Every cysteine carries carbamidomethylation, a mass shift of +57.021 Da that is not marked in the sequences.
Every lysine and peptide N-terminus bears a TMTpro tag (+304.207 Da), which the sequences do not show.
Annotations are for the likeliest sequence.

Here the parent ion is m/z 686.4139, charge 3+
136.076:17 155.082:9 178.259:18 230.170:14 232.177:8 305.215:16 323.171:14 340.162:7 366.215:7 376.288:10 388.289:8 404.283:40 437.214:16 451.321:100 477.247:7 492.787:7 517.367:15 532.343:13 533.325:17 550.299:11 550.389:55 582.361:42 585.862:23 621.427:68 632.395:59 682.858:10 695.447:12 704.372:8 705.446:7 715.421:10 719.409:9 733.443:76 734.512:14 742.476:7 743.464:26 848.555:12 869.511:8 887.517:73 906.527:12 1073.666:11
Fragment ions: int(PG) (155.08), cleaved tag (305.22), int(PPQ) (323.17), int(PQN) (340.16), a1 (376.29), b1 (404.28), int(PPQN) (437.21), y1 (451.32), int(PGPPQ) (477.25), b2 (517.37), int(PPQNL) (550.30), y2 (550.39), y8++ (585.86), y3 (621.43), b3 (632.40), a4 (705.45), b4 (733.44), y4 (734.51), y5 (848.56), b6-H2O (869.51), b6 (887.52), y7 (1073.67)
Shortlist: {"VLDTPGPPQNLAVK": "very high"}
Modified residues: only the fixed ones
Elemental formula: C81[13C]14H159N19[15N]4O26
Mass error: +1.0 ppm
Observed mass: 2056.220 Da
Order not shown by the fragments: P5-G6, P8-Q9

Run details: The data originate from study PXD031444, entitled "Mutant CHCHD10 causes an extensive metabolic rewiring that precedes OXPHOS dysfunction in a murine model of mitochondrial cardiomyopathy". Source organism: Mus musculus. Experimental condition: material: heart. The proteins were cleaved with trypsin. Precursors were fragmented using HCD; instrument: Orbitrap Fusion Lumos.